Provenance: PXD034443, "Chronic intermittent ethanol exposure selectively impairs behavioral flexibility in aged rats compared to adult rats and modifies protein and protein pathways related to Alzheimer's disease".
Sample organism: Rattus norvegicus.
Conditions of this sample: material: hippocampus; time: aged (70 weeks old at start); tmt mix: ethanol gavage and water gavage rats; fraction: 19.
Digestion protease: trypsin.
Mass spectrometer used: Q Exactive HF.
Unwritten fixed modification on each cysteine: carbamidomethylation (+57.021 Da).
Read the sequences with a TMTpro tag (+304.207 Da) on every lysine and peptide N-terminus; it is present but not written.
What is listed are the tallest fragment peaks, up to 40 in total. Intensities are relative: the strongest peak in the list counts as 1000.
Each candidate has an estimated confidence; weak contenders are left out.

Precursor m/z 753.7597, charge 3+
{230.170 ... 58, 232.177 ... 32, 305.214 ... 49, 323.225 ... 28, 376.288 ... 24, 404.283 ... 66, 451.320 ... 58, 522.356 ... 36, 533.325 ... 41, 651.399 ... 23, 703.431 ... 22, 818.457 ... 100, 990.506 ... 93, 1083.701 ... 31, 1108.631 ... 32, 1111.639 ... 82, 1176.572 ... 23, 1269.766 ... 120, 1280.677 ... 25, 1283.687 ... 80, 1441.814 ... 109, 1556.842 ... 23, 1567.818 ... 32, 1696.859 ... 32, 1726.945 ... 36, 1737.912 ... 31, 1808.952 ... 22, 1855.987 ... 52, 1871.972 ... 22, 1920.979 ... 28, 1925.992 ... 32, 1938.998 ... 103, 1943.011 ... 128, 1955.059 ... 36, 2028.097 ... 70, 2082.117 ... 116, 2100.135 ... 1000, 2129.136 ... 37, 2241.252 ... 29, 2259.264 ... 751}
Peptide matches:
1) VEGLDGDGEKEAK, 99%
Intensity explained: 46% | Bond coverage: 9 of 12 | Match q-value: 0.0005 | Protein: Alpha-2-macroglobulin receptor-associated protein (Lrpap1, Q99068) | Protein's organism: Rattus norvegicus | Neutral mass: 2258.257 Da | Order taken from the database: G3-L4, G6-D7, G8-E9
Ions assigned: y1 at 451.320, y2 at 522.356, y3 at 651.399, y4 at 1083.701, y6 at 1269.766, y8 at 1441.814, y9 at 1556.842, y11 at 1726.945, y12 at 1855.987, b1 at 404.283, b2 at 533.325, b4 at 703.431, b5 at 818.457, b7 at 990.506, b9 at 1176.572, b11 at 1737.912, b12 at 1808.952, a1 at 376.288, p at 2259.264, cleaved tag at 305.214